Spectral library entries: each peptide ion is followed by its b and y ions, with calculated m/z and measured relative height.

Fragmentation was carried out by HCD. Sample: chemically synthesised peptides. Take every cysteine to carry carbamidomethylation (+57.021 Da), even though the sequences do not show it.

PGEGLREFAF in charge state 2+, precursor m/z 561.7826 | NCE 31
<pre>
1025.505;100 <y9>
479.243;51 <b9++>
166.086;47 <y1>
839.441;38 <y7>
957.479;34 <b9>
968.484;33 <y8>
443.725;32 <b8++>
155.081;27 <b2>
284.124;21 <b3>
886.442;21 <b8>
237.123;19 <y2>
370.190;12 <b7++>
669.336;12 <y5>
739.373;10 <b7>
782.420;7 <y6>
341.146;6 <b4>
610.331;4 <b6>
305.669;2 <b6++>
454.230;2 <b5>
384.192;1 <y3>
</pre>

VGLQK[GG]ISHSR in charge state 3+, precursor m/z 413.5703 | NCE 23
<pre>
570.318;100 <y9++>
541.807;24 <y8++>
485.265;15 <y7++>
486.242;10 <y4>
421.236;8 <y6++>
157.097;4 <b2>
399.210;4 <y3>
599.326;3 <y5>
262.151;2 <y2>
398.240;2 <b4>
640.378;2 <b5>
841.464;2 <y6>
243.625;1 <y4++>
270.181;1 <b3>
</pre>

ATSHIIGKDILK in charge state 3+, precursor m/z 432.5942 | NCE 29
<pre>
562.345;100 <y10++>
612.869;84 <y11++>
786.508;52 <y7>
673.424;47 <y6>
518.829;40 <y9++>
899.592;39 <y8>
147.113;27 <y1>
173.092;20 <b2>
488.308;18 <y4>
510.267;16 <b5>
373.281;14 <y3>
260.197;13 <y2>
397.183;12 <b4>
462.251;10 <b9++>
393.758;6 <y7++>
623.351;6 <b6>
337.216;5 <y6++>
616.403;5 <y5>
923.495;4 <b9>
450.300;3 <y8++>
680.373;3 <b7>
308.705;2 <y5++>
575.335;2 <b11++>
808.468;2 <b8>
</pre>

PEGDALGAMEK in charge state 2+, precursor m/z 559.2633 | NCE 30
<pre>
891.424;100 <y9>
1020.467;60 <y10>
227.103;43 <b2>
535.254;31 <y5>
719.376;22 <y7>
399.151;17 <b4>
147.113;14 <y1>
407.196;14 <y3>
648.339;14 <y6>
276.155;10 <y2>
284.124;10 <b3>
834.403;9 <y8>
470.188;7 <b5>
711.331;7 <b8>
478.233;6 <y4>
583.272;4 <b6>
640.294;2 <b7>
842.371;2 <b9>
971.414;2 <b10>
</pre>

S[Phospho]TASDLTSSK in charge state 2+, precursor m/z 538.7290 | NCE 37
<pre>
737.368;100 <y7>
321.177;41 <y3>
808.405;41 <y8>
422.225;38 <y4>
535.309;31 <y5>
650.336;27 <y6>
234.145;22 <y2>
147.113;19 <y1>
909.452;10 <y9>
269.053;6 <b2>
340.090;1 <b3>
</pre>

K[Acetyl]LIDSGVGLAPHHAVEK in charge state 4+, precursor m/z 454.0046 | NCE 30
<pre>
529.791;100 <y10++>
409.219;82 <y7++>
444.738;42 <y8++>
817.432;33 <y7>
360.693;32 <y6++>
656.361;32 <b6>
583.320;22 <y5>
147.113;18 <y1>
284.197;18 <b2>
397.281;11 <b3>
720.379;11 <y6>
501.280;10 <y9++>
512.308;10 <b4>
446.261;9 <y4>
579.325;9 <y11++>
276.155;8 <y2>
888.469;6 <y8>
375.224;4 <y3>
812.451;4 <b8>
599.340;3 <b5>
607.836;3 <y12++>
292.164;1 <y5++>
296.828;1 <y8+++>
755.430;1 <b7>
</pre>

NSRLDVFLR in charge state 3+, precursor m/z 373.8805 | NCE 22
<pre>
435.271;100 <y3>
503.296;66 <y8++>
288.203;55 <y2>
586.294;28 <b5>
218.139;26 <y3++>
534.340;16 <y4>
459.780;13 <y7++>
685.363;11 <b6>
175.119;9 <y1>
267.674;5 <y4++>
293.651;5 <b5++>
649.367;5 <y5>
358.183;2 <b3>
202.082;1 <b2>
471.267;1 <b4>
762.451;1 <y6>
</pre>

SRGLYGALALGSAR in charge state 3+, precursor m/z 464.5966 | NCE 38
<pre>
390.210;100 <y4>
705.368;79 <b7>
503.294;60 <y5>
574.331;56 <y6>
818.452;27 <b8>
175.119;25 <y1>
634.331;23 <b6>
889.489;18 <b9>
333.188;9 <y3>
687.415;7 <y7>
244.140;3 <b2>
246.156;3 <y2>
353.188;3 <b7++>
414.246;3 <b4>
252.150;2 <y5++>
577.309;2 <b5>
815.473;2 <y9>
301.162;1 <b3>
</pre>

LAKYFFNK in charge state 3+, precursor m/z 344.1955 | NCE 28
<pre>
718.356;100 <y5>
408.224;50 <y3>
261.156;48 <y2>
555.293;41 <y4>
423.729;28 <y6++>
459.248;28 <y7++>
147.113;19 <y1>
185.128;4 <b2>
476.287;4 <b4>
846.451;4 <y6>
623.355;2 <b5>
313.223;1 <b3>
</pre>

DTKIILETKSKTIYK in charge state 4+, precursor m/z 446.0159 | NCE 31
<pre>
458.261;100 <b4>
605.856;66 <y10++>
147.113;63 <y1>
571.345;61 <b5>
484.792;59 <y8++>
310.176;45 <y2>
549.314;45 <y9++>
739.435;27 <y6>
345.177;25 <b3>
524.308;16 <y4>
662.398;15 <y11++>
217.082;13 <b2>
423.260;13 <y3>
434.269;13 <y7++>
404.240;12 <y10+++>
323.531;11 <y8+++>
522.327;11 <y13+++>
718.940;10 <y12++>
370.221;8 <y6++>
867.530;7 <y7>
684.429;6 <b6>
968.578;6 <y8>
652.403;4 <y5>
914.519;4 <b8>
173.092;3 <b3++>
441.934;3 <y11+++>
491.296;3 <b13+++>
247.150;2 <y6+++>
262.658;2 <y4++>
286.176;2 <b5++>
342.718;2 <b6++>
</pre>